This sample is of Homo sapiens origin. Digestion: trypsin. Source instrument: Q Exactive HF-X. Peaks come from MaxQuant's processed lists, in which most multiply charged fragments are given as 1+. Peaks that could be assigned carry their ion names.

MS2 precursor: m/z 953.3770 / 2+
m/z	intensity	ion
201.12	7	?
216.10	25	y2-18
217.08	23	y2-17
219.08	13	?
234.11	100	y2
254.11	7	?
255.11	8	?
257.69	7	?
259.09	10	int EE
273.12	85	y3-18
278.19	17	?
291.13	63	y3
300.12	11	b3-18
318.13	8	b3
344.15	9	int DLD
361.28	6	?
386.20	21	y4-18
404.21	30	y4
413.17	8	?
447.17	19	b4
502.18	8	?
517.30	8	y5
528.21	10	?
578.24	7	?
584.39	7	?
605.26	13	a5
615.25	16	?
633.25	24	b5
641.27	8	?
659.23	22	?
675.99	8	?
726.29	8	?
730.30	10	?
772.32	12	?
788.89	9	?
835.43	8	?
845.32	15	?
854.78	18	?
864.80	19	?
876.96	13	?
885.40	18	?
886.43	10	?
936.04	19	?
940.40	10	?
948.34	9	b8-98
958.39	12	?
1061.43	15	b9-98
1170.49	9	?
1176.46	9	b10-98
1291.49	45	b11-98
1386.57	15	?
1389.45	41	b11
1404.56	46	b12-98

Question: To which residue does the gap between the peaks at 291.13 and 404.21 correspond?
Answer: Here the gap is 113.08, a match for leucine or isoleucine (L/I) with its residue mass of 113.08.

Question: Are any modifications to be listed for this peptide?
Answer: Yes, it bears phosphorylation on S7.

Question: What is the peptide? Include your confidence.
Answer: {"TSEEWMS[Phospho]DLDDLLGSQ": 0.99}

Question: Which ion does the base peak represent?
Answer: The signal at m/z 234.11 corresponds to y2, namely the last 2 residues (SQ), charge 1+.

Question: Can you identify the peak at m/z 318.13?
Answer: The identity of the m/z 318.13 peak is b3: the first 3 residues (TSE), charge 1+.